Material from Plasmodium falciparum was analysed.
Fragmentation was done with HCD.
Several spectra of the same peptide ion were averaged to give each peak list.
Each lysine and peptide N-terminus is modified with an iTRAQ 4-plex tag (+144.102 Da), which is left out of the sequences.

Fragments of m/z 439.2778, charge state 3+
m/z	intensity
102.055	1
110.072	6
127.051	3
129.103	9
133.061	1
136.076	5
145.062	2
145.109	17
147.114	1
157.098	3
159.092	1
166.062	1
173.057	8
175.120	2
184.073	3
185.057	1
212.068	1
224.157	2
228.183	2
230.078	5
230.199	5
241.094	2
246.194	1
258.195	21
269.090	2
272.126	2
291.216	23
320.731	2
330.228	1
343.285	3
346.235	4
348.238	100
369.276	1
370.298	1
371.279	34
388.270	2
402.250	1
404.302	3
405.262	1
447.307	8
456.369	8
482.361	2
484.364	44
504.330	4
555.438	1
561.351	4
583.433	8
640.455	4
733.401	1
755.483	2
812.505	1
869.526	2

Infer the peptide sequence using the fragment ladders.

The 3+ precursor at m/z 439.2778 corresponds to a neutral mass of 1314.812 Da.

Reading from the C-terminal end, the y series starts at water plus a proton (19.018):
y1 291.216: +272.198 = K(+144.10)
y2 348.238: +57.022 = G
y3 447.307: +99.069 = V
y4 504.330: +57.023 = G
y5 561.351: +57.021 = G
y7 733.401: +172.050 = a gap that may be D + G (this step gives no order)
Gap between the last y ion and the whole peptide (MH+): 582.42 = residues left unassigned

The b ladder begins at 1.007 (a proton) and is read from the N-terminus:
b1 258.195: +257.188 = L/I with the terminal +144.10
b2 371.279: +113.084 = L/I
b3 484.364: +113.085 = L/I
b4 583.433: +99.069 = V
b5 640.455: +57.022 = G
b6 755.483: +115.028 = D
b7 812.505: +57.022 = G
b8 869.526: +57.021 = G
Going from the last b ion to the whole peptide (MH+ minus water): 428.28 = a gap that may be K(+144.10) + R (this step gives no order)

We match the spectrum to LILVGDGGVGK, calculated mass 1314.811 Da. Note that the steps do not separate L from I.

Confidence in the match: very strong
Assignments: y1 (291.216), y2 (348.238), y3 (447.307), y3^2 (224.157), y4 (504.330), y5 (561.351), y7 (733.401), b1 (258.195), b2 (371.279), b3 (484.364), b4 (583.433), b5 (640.455), b6 (755.483), b7 (812.505), b8 (869.526), y2-H2O (330.228), a1 (230.199), a2 (343.285), a3 (456.369), a4 (555.438), int VG-CO (129.103), int GD-CO (145.062), int VG (157.098), int GD (173.057), int GDG (230.078), int VGD (272.126), cleaved tag (145.109)